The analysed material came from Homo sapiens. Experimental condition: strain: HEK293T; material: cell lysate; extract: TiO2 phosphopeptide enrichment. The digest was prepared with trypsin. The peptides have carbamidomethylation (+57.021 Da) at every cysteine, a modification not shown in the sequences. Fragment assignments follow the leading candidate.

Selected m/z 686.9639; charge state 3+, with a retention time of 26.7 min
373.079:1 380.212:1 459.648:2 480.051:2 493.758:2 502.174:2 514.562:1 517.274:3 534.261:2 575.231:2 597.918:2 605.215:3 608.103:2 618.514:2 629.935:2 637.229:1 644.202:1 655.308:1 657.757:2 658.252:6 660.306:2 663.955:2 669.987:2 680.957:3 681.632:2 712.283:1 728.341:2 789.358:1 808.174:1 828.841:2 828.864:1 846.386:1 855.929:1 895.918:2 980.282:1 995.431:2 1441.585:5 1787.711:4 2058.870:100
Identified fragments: 502.174 y6²⁺, 657.757 y9²⁺ +PVD, 828.841 y12²⁺ +DVK, 1787.711 y13 +M, 728.341 b12²⁺, 680.957 parent-H2O³⁺, 2058.870 parent
Sequence: ATVMDVKPVDY(ph)REY(ph)GR - 90%
Chemical formula: C83H133N23O32P2S
Calculated monoisotopic mass: 2057.8683 Da
Error: +0.8 ppm
Protein match: Replication protein A 70 kDa DNA-binding subunit (RPA1, P27694)
Location: 589-604
Species: Homo sapiens
Precursor neutral mass: 2057.870 Da